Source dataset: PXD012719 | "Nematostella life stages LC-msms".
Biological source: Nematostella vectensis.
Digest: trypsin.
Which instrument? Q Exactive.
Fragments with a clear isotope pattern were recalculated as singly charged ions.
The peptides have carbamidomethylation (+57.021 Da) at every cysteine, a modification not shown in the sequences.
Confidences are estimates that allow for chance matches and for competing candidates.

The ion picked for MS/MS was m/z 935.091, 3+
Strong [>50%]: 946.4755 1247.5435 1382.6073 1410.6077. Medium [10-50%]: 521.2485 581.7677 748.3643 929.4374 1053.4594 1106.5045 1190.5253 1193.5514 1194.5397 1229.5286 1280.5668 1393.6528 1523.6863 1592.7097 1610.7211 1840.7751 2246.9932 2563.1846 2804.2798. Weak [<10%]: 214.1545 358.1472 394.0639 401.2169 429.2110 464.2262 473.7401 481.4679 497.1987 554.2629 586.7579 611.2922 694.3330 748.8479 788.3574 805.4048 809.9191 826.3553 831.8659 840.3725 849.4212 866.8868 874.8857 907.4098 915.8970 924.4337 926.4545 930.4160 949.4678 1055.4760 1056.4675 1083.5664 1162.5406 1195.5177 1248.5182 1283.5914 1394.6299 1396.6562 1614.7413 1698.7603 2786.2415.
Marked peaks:
464.23	y4
521.25	y5
748.36	y7
849.42	y8
946.48	y9
473.74	y9^2+
1106.50	y10
1193.55	y11
1280.57	y12
1393.65	y13
1055.48	y19^2+
2246.99	y20
429.21	b4
694.33	b6
1053.46	b9
1190.53	b10
1247.54	b11
1410.61	b12
1523.69	b13
1610.72	b14
929.44	y9-NH3
866.89	y16-H2O^2+
586.76	b10-H2O^2+
1229.53	b11-H2O
1592.71	b14-H2O
840.37	b15-H2O^2+
1840.78	b16-NH3
401.22	a4
1382.61	a12
358.15	internal HGY
497.20	internal HTEE
Candidates:
  [Gln->pyro-Glu]-QLGFQHTEEHGYLSSCPTNLGTGMR, 99%
Bonds covered: 15 of 24
Measured neutral mass: 2802.251 Da